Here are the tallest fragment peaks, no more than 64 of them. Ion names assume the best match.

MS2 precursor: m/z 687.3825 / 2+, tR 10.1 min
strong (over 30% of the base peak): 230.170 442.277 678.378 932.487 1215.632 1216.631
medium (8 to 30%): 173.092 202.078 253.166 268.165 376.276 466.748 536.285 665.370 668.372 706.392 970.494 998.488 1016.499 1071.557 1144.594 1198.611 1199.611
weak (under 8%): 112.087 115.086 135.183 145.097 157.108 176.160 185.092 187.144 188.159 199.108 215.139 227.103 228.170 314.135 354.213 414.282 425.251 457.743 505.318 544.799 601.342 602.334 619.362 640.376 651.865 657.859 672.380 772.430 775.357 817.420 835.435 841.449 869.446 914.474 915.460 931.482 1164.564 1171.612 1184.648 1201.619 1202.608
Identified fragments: 376.276 [y1 +K(tmt)] | 505.318 [y2 +E] | 619.362 [y3 +N] | 706.392 [y4 +S] | 835.435 [y5 +E] | 932.487 [y6 +P] | 466.748 [y6^2] | 544.799 [y7^2 +R] | 601.342 [y8^2 +I] | 651.865 [y9^2 +T] | 173.092 [b2 +AT] | 442.277 [b4 +IR] | 668.372 [b6 +PE] | 869.446 [b8 +SN] | 998.488 [b9 +E] | 602.334 [y3-NH3] | 817.420 [y5-H2O] | 914.474 [y6-H2O] | 915.460 [y6-NH3] | 457.743 [y6-H2O^2] | 1071.557 [y7-NH3] | 536.285 [y7-NH3^2] | 1184.648 [y8-NH3] | 268.165 [b3-H2O] | 425.251 [b4-NH3] | 145.097 [a2] | 414.282 [a4] | 640.376 [a6] | 841.449 [a8] | 970.494 [a9] | 678.378 [precursor-H2O^2] | 187.144 [int(TI-CO)] | 199.108 [int(PE-CO)] | 215.139 [int(TI)] | 227.103 [int(PE)] | 314.135 [int(PES)] | 112.087 [imm(R-NH3)] | 230.170 [whole tag]
Proposed peptides: {"ATIRPESNEK(tmt)": "almost certain, 99%"}
Modifications: a TMT 6/10/11-plex tag on K10
Calculated monoisotopic mass: 1372.7513 Da
Protein match: OmpA family protein (EU348_05920, A0A411DK54)

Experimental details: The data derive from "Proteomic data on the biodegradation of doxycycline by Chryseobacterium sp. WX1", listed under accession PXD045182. The sample analysed here came from Chryseobacterium sp. P567. Experimental condition: strain: WX1; material: cells; time: 24 h; medium: doxycycline degradation medium. The peptides come from proteins digested with trypsin. Fragment spectra were generated by HCD and measured on Orbitrap Exploris 480.